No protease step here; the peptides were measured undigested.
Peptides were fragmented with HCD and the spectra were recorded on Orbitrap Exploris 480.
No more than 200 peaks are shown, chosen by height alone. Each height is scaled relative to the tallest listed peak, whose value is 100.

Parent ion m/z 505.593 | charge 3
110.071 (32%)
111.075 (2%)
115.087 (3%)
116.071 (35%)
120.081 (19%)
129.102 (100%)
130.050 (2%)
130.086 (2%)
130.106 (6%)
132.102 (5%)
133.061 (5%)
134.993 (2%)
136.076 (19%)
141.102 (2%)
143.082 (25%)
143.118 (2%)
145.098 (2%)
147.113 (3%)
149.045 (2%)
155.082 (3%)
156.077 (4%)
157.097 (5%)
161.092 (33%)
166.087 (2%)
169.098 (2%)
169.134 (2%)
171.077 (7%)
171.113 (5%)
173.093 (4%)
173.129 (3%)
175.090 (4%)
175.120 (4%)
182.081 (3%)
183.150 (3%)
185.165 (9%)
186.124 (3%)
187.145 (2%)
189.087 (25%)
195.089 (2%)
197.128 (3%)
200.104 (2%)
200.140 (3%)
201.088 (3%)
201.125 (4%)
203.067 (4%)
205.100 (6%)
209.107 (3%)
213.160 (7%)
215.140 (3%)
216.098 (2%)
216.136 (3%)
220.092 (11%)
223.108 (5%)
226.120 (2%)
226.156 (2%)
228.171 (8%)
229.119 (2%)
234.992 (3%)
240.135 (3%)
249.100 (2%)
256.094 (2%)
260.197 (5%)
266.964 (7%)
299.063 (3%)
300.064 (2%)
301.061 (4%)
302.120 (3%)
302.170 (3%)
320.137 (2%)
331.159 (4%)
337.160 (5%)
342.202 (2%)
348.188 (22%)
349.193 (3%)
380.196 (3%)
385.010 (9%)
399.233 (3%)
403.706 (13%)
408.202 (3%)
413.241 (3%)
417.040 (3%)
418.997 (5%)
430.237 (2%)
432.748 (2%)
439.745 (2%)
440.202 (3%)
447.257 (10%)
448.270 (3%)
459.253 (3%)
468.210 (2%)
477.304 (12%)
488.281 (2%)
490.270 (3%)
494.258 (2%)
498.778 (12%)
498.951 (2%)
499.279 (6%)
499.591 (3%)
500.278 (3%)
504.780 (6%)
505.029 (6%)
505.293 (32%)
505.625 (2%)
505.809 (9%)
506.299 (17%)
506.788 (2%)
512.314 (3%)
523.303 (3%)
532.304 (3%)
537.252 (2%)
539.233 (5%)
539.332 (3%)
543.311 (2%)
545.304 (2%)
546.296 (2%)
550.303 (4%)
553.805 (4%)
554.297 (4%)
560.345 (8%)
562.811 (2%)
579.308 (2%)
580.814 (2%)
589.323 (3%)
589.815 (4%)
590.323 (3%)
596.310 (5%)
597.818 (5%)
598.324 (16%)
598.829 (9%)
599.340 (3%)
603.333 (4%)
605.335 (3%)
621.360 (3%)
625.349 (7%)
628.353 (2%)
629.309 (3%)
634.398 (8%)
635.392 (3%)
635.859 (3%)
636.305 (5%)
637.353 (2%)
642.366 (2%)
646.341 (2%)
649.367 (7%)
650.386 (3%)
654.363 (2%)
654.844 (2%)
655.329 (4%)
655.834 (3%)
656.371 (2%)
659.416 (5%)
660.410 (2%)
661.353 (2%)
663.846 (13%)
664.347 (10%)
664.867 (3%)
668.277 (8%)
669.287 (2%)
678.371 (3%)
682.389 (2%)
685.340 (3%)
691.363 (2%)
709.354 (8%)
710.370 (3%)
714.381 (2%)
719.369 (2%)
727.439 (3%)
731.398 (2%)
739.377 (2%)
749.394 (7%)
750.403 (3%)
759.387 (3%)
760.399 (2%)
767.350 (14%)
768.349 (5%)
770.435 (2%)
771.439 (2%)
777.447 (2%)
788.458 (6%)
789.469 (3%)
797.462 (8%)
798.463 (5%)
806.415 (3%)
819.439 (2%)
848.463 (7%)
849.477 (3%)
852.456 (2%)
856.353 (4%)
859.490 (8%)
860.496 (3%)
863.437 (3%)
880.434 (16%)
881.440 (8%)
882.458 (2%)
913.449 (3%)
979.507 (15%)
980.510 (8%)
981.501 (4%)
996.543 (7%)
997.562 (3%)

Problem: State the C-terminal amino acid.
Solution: N, that is, asparagine.

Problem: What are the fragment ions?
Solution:
imm(H) 110.07
imm(H) M+1 111.08
y1 133.06
a2 161.09
y3-NH3++ 166.09
b2-H2O 171.08
b2 189.09
y2-NH3 203.07
y2 220.09
b3-H2O 302.12
y3-NH3 331.16
int AQH 337.16
int EVL 342.20
y3 348.19
y3 M+1 349.19
int AQHA 408.20
int AEVL 413.24
y4 447.26
y9-NH3++ 490.27
y9++ 498.78
y9++ M+1 499.28
p-H2O+++ 499.59
y5-NH3 543.31
y10-H2O++ 553.81
y10-NH3++ 554.30
y5 560.35
y10++ 562.81
y11-H2O++ 589.32
y11-NH3++ 589.82
y11++ 598.32
y11++ M+1 598.83
y12-H2O++ 654.84
y12-NH3++ 655.33
y12-NH3++ M+1 655.83
y6 659.42
y12++ 663.85
y12++ M+1 664.35
y7-H2O 770.44
y7 788.46
b8 856.35
y8 859.49
y8 M+1 860.50
y9 996.54

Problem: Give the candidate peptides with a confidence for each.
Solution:
1. STMAQHAEVLVKSN | 99%

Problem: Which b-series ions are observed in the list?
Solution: b2 and b8.

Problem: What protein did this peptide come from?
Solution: Histone-arginine methyltransferase CARM1 (CARM1, Q86X55, Homo sapiens), residues 216 to 229.